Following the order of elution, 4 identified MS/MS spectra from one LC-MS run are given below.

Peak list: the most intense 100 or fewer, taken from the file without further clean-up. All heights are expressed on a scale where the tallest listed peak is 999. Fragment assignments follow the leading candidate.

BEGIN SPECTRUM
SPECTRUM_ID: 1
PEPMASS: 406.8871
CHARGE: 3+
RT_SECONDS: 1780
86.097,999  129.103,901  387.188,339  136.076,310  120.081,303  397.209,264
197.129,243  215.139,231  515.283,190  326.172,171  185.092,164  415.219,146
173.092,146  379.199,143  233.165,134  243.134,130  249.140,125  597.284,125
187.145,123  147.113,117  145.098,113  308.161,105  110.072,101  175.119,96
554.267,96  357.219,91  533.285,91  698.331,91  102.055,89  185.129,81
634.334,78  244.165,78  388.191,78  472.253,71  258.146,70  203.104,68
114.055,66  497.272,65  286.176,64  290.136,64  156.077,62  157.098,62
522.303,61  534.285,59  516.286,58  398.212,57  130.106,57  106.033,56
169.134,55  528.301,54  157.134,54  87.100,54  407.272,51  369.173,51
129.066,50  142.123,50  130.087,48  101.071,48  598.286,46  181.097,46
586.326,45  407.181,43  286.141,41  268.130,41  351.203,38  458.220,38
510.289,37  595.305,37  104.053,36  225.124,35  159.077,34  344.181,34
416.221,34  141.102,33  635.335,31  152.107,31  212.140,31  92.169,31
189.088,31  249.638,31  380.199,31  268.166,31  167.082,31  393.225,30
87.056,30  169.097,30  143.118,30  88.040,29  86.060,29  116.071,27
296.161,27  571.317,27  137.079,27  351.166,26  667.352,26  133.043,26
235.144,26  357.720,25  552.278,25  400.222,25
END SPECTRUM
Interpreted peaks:
  147.113 y1
  369.173 y3
  185.092 y3++
  497.272 y4
  249.140 y4++
  634.334 y5
  215.139 b2
  344.181 b3
  129.103 y1-H2O
  130.087 y1-NH3
  351.166 y3-H2O
  197.129 b2-H2O
  326.172 b3-H2O
  187.145 a2
  86.097 Imm-L/I
  101.071 Imm-Q
  102.055 Imm-E
  110.072 Imm-H
  87.100 Imm-L/I isotope
  130.106 y1-H2O isotope
  635.335 y5 isotope
Call: TIEQIHKEAK plus a sodium ion in place of a proton (+21.982 Da), site not determined (90%)

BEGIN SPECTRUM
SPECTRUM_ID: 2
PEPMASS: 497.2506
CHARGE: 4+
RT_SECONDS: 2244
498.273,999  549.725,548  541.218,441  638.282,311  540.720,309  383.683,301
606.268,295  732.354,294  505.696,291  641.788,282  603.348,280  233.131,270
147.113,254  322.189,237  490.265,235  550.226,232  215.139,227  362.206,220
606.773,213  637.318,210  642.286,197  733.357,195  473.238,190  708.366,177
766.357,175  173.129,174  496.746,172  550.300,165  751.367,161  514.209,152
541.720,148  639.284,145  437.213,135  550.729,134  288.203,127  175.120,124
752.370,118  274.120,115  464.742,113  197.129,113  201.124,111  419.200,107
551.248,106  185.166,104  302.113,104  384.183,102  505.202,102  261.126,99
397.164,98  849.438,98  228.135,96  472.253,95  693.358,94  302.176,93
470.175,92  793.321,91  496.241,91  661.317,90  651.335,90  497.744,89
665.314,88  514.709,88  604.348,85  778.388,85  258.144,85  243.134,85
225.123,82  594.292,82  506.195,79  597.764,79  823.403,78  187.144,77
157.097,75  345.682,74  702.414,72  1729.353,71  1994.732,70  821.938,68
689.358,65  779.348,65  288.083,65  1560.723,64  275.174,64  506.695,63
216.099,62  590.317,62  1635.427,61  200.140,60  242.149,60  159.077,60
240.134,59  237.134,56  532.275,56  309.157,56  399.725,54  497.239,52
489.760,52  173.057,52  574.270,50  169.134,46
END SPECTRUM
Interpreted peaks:
  147.113 y1
  275.174 y2
  362.206 y3
  490.265 y4
  603.348 y5
  302.176 y5++
  702.414 y6
  514.209 b8++
  549.725 b9++
  606.268 b10++
  641.788 b11++
  258.144 y2-NH3
  472.253 y4-H2O
  473.238 y4-NH3
  274.120 b2-H2O
  470.175 b7-NH3++
  505.202 b8-H2O++
  505.696 b8-NH3++
  540.720 b9-H2O++
  541.218 b9-NH3++
  597.764 b10-NH3++
  496.746 precursor++++
  506.195 b8-NH3++ isotope
  506.695 b8-NH3++ 2nd isotope
  514.709 b8++ isotope
  541.720 b9-NH3++ isotope
  550.226 b9++ isotope
  550.729 b9++ 2nd isotope
  604.348 y5 isotope
  606.773 b10++ isotope
  642.286 b11++ isotope
Call: QYC[Carbamidomethyl]HTHEAALAVIQSQK with an M+2 precursor (99%)
Mods: carbamidomethylation on C3 | Molecular formula: C85H134N26O27S | Calculated mass: 1982.9632 Da | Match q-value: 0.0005

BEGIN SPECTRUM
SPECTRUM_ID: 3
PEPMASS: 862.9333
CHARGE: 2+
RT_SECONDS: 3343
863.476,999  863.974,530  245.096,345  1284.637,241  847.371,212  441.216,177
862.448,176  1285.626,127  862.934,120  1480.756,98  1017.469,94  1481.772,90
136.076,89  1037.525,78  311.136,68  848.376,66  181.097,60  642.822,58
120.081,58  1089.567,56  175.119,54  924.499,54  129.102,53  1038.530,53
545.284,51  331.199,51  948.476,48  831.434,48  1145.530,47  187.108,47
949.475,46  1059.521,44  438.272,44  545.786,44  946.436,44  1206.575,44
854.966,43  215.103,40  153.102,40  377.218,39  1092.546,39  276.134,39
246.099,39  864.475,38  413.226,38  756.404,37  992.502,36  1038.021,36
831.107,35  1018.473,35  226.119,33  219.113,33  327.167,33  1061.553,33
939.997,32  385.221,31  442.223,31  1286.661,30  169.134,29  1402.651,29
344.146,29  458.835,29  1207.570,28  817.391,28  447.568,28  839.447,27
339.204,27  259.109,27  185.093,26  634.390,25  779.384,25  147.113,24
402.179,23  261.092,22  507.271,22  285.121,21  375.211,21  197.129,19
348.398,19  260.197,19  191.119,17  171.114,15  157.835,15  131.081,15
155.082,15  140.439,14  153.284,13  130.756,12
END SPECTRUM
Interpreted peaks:
  147.113 y1
  847.371 y7
  946.436 y8
  1059.521 y9
  1284.637 y11
  642.822 y11++
  1480.756 y13
  245.096 b2
  441.216 b4
  129.102 y1-H2O
  181.097 b2-CH4SO
  377.218 b4-CH4SO
  413.226 a4
  339.204 PQL internal
  438.272 VPQL internal
  634.390 PVPQLV internal
  246.099 b2 isotope
  442.223 b4 isotope
  848.376 y7 isotope
Call: PM[Oxidation]PVPQLVPETEDEK (85%) or something else (15%)
Mods: oxidation on M2 | Molecular formula: C75H121N17O27S | Calculated mass: 1723.8339 Da | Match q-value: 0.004

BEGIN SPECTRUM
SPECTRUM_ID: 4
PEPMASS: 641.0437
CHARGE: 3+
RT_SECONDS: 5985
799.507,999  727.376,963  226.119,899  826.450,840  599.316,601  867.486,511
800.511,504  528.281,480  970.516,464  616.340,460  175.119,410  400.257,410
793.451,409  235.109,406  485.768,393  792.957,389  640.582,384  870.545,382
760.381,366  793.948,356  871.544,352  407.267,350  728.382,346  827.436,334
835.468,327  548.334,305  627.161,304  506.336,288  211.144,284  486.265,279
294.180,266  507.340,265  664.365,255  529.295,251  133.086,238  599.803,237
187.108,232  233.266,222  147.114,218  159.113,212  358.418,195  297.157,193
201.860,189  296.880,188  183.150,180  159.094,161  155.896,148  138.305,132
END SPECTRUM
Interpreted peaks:
  147.114 y1
  294.180 y2
  506.336 y4
  799.507 y7
  400.257 y7++
  870.545 y8
  548.334 y10++
  528.281 b5
  599.316 b6
  727.376 b7
  826.450 b8
  297.157 PQA internal
  407.267 PPVL internal
  728.382 b7 isotope
  800.511 y7 isotope
  871.544 y8 isotope
Call: PPSVFAQVPQAPPVLVFK (98%)
Mods: none | Molecular formula: C94H145N21O22 | Calculated mass: 1920.0873 Da | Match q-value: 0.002

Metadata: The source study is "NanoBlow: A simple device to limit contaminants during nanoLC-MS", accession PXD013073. Sample species: Mus musculus. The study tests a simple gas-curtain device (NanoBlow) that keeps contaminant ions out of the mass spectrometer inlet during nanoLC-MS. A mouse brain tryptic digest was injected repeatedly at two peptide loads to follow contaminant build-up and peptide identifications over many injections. The proteins had been digested by trypsin. Spectra were recorded on Q Exactive using HCD fragmentation.